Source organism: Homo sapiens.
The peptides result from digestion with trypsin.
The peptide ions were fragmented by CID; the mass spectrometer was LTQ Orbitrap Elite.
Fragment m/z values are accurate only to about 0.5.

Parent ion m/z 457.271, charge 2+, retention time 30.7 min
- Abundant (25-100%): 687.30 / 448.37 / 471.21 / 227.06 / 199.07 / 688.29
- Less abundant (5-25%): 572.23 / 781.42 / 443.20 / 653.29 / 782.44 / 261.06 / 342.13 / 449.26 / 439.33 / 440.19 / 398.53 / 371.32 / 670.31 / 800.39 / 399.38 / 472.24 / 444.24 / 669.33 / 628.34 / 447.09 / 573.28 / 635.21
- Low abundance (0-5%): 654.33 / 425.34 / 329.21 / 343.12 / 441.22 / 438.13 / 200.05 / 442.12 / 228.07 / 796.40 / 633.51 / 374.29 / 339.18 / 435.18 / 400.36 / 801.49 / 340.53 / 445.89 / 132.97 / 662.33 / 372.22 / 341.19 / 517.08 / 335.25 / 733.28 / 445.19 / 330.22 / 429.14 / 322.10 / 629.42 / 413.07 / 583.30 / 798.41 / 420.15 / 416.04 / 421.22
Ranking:
1) LLDTPIKN	very strong
Molecular formula: C41H72N10O13; Cleavages seen: 7 of 7; Species: Homo sapiens; Observed mass: 912.527 Da; Cleavage: one end was not made by the enzyme
Peaks accounted for: {"132.97": "y1", "199.07": "a2", "227.06": "b2", "261.06": "y2", "342.13": "b3", "374.29": "y3", "443.20": "b4", "444.24": "b4 M+1", "448.37": "p-H2O 2+", "471.21": "y4", "472.24": "y4 M+1", "572.23": "y5", "573.28": "y5 M+1", "635.21": "b6-H2O", "653.29": "b6", "654.33": "b6 M+1", "669.33": "y6-H2O", "670.31": "y6-NH3", "687.30": "y6", "688.29": "y6 M+1", "781.42": "b7", "782.44": "b7 M+1", "800.39": "y7", "801.49": "y7 M+1"}